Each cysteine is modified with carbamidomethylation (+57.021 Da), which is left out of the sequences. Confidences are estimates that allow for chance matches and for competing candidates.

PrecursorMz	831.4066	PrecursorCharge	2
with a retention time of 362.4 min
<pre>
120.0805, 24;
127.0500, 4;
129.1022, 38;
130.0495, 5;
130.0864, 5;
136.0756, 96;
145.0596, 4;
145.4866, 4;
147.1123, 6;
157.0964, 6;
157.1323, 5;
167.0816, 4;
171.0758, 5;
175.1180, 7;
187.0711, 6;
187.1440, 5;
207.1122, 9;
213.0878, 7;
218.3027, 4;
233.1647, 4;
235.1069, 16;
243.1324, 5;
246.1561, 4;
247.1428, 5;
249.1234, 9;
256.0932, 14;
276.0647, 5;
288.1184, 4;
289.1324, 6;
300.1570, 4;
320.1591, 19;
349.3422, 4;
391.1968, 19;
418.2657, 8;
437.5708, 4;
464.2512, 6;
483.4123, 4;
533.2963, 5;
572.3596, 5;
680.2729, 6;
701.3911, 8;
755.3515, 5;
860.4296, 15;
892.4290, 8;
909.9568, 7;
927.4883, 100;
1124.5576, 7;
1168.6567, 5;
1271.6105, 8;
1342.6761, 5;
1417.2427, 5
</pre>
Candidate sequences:
- GVYAFDFDLTDGTIK - 0.99
Formula: C77H112N16O25
Theoretical neutral mass: 1660.7985 Da
Error: +0.1 ppm
Matched intensity: 46%
Bond coverage: 7 of 14
Ions assigned:
120.0805	immonium F
129.1022	a2
130.0864	y1-NH3
136.0756	immonium Y
147.1123	y1
157.0964	b2
207.1122	int(YA-CO)
235.1069	int(YA)
320.1591	b3
391.1968	b4
418.2657	y4
533.2963	y5
1124.5576	y10
1271.6105	y11

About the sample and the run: This one is from Trichoplax sp. H2. The sample: material: whole animals. The proteins underwent trypsin digestion. Acquisition: HCD on Q Exactive.